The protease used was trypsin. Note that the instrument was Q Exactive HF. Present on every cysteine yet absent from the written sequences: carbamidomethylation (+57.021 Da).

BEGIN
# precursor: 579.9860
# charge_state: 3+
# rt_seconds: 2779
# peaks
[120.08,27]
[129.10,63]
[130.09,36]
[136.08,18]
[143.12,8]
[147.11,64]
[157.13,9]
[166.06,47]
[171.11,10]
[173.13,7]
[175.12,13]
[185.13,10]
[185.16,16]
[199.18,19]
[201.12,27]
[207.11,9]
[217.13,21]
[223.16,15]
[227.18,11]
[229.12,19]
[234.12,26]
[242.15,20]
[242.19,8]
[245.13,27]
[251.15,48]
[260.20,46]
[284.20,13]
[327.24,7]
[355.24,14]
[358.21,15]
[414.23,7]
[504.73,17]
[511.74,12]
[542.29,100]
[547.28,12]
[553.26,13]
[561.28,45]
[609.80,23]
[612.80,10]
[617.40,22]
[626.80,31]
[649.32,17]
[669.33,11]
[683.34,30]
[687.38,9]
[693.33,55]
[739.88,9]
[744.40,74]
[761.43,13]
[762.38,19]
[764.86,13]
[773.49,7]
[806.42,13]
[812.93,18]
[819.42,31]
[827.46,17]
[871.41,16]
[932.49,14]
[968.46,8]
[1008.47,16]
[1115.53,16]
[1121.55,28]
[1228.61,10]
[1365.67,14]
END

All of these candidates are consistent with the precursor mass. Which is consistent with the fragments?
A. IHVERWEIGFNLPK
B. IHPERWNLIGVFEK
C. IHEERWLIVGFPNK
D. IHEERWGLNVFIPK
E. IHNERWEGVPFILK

Answer: E
The b and y ion matches total 4 for A, 5 for B, 5 for C, 4 for D and 15 for E.

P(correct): 0.99
Assignments:
m/z 120.08: immonium F
m/z 129.10: y(1)-H2O
m/z 130.09: y(1)-NH3
m/z 147.11: y(1)
m/z 223.16: a(2)
m/z 242.19: y(2)-H2O
m/z 251.15: b(2)
m/z 260.20: y(2)
m/z 358.21: int PFI
m/z 511.74: b(8)(2+)
m/z 542.29: y(13)(3+)
m/z 561.28: b(9)(2+)
m/z 609.80: b(10)(2+)
m/z 617.40: y(5)
m/z 683.34: b(11)(2+)
m/z 687.38: y(11)(2+)
m/z 739.88: b(12)(2+)
m/z 744.40: y(12)(2+)
m/z 773.49: y(7)
m/z 812.93: y(13)(2+)
m/z 1121.55: b(9)
m/z 1365.67: b(11)